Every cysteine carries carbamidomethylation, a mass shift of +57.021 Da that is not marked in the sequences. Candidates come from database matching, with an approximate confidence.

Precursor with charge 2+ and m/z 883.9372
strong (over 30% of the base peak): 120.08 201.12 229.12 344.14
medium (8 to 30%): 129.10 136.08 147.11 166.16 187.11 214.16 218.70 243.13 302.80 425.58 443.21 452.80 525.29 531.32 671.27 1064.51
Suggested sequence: DIDVLFTDSTEAEAIK
Reliability: 0.90
PTMs: none | Calculated monoisotopic mass: 1765.8622 Da | Precursor mass error: -1.3 ppm | Cleavages seen: 6 of 15 | Source protein: UDP-glucose 6-dehydrogenase (ugd, B4F145) | Residues: 182-197 | Organism: Proteus mirabilis | Measured neutral mass: 1765.860 Da | Order not fixed by the main ion series: D1-I2, L5-F6, T7-E11, A12-I15
Explained peaks: {"y1": 147.11, "y5": 531.32, "y10": 1064.51, "b2": 229.12, "b3": 344.14, "b4": 443.21, "y1-H2O": 129.10, "a2": 201.12, "immonium F": 120.08}

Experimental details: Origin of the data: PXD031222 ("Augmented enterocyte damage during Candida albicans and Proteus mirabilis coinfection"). Species listed for the study: Candida albicans and Proteus mirabilis HI4320. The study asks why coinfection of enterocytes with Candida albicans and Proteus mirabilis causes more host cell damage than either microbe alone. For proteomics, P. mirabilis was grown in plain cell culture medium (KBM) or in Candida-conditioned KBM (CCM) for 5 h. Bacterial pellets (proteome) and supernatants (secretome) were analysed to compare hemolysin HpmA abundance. The sample: strain: HI4320; medium: KBM cell culture medium; treatment: none (unconditioned medium); time: 5 h. The digesting enzyme was trypsin. The experiment used Q Exactive HF as its mass spectrometer.